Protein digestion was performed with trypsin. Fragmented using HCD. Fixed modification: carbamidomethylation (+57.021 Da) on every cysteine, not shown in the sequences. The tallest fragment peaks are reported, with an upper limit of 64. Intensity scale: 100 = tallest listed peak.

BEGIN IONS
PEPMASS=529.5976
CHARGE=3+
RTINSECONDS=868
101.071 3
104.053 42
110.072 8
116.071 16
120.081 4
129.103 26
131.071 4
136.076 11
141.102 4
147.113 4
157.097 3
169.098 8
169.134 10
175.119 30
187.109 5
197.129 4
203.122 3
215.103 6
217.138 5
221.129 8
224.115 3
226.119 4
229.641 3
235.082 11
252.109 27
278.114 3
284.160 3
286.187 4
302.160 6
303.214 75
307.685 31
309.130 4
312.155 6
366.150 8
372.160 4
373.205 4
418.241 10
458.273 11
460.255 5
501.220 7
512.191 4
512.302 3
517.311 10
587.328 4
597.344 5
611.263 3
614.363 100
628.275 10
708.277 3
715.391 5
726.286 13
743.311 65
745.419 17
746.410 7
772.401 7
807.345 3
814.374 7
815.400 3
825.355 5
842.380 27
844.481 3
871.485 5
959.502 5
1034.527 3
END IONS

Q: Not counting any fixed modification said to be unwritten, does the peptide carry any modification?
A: The answer is no.

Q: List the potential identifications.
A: NHGGYVDVMPVDKR
Certainty: 99%

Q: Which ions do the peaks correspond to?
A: 104.053 (immonium M); 110.072 (immonium H); 136.076 (immonium Y); 169.134 (internal PV-CO); 175.119 (y1); 187.109 (internal VD-CO); 197.129 (internal PV); 215.103 (internal VD); 224.115 (a2); 235.082 (b2-NH3); 252.109 (b2); 278.114 (internal GGY); 286.187 (y2-NH3); 303.214 (y2); 307.685 (y5++); 309.130 (b3); 312.155 (internal PVD); 366.150 (b4); 372.160 (b7++); 373.205 (y6++); 418.241 (y3); 512.191 (b5-NH3); 517.311 (y4); 611.263 (b6-NH3); 614.363 (y5); 726.286 (b7-NH3); 743.311 (b7); 825.355 (b8-NH3); 842.380 (b8); 959.502 (y8)

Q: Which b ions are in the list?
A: b2, b3, b4, b7 and b8.